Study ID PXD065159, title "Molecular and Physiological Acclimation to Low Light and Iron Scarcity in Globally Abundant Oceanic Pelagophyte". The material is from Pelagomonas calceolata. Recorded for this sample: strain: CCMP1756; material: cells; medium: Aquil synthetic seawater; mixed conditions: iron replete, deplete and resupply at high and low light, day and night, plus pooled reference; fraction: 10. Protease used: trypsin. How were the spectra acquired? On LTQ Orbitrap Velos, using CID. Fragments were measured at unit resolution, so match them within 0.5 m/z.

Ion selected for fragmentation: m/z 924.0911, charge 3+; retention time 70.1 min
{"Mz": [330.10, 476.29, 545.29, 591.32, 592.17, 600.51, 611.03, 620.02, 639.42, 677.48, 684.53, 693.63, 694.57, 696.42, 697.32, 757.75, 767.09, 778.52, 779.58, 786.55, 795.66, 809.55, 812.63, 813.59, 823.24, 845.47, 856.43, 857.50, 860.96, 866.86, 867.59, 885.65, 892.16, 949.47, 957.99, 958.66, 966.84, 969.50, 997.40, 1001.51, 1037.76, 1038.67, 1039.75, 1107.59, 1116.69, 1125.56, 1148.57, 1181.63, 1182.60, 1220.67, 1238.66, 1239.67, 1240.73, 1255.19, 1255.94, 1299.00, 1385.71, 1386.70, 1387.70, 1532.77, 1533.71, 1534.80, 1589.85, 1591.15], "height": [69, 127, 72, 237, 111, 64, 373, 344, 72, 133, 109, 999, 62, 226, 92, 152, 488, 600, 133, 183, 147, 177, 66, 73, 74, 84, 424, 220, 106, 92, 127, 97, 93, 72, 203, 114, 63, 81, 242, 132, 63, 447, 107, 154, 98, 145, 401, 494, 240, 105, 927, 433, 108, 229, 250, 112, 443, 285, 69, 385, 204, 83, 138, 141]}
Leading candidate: [TMT6plex]-AFGGDTPYSIM[Oxidation]FGPDLC[Carbamidomethyl]GYDVSR, 0.99
Formula: C120[13C]4H181N28[15N]O39S2
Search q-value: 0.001
Explained peaks: y4 = 476.29, y10²⁺ = 591.32, y11²⁺ = 620.02, y5 = 639.42, b5 = 677.48, b11-H2O²⁺ or y12-H2O²⁺ = 684.53, y12²⁺ or b11²⁺ = 693.63, y6 = 696.42, y6 13C = 697.32, y13²⁺ or b12²⁺ = 767.09, b6 = 778.52, b6 13C = 779.58, b13-H2O²⁺ = 786.55, b13²⁺ = 795.66, y7 = 856.43, y15²⁺ = 866.86, b16²⁺ = 957.99, y8 = 969.50, y17²⁺ = 997.40, b9-H2O = 1107.59, b9 = 1125.56, y10 = 1181.63, y10 13C = 1182.60, b10-H2O = 1220.67, y11 or b10 = 1238.66, b21²⁺ = 1255.19, b22²⁺ = 1299.00, y12 or b11 = 1385.71, y13 or b12 = 1532.77, b13 = 1589.85